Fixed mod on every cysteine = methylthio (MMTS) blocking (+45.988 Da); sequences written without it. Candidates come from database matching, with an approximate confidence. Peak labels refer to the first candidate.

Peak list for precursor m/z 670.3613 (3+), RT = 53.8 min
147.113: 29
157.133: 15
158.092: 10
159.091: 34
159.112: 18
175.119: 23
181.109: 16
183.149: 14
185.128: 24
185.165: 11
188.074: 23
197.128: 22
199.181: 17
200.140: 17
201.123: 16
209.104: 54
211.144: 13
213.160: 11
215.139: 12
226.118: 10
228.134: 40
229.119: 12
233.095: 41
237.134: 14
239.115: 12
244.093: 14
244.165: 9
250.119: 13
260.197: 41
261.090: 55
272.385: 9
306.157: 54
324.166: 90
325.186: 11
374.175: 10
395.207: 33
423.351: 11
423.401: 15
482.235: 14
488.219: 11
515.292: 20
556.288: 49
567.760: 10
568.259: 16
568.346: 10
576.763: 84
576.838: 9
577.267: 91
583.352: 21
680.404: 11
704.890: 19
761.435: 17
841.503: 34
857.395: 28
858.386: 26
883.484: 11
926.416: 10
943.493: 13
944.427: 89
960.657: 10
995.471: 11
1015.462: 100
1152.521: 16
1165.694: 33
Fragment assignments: y1 at 147.113, a2 at 233.095, y2 at 260.197, b2 at 261.090, b3 at 374.175, b4 at 488.219, y10^2+ at 583.352, y12^2+ at 704.890, y13^2+ at 761.435, y10 at 1165.694
Proposed peptides:
1) MEINLNEPLNPIKQDIK	99%
Formula: C88H149N23O28S; Protein: Inorganic pyrophosphatase (LOC103505878, A0A1S3CV85); Protein's organism: Diaphorina citri; Observed mass: 2008.062 Da; Order not shown by the fragments: M1-E2, N6-E7, P8-D15

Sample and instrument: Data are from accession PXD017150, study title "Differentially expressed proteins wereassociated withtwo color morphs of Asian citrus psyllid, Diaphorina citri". The analysed material came from Diaphorina citri. Digestion protease: trypsin. Instrument of acquisition: Q Exactive.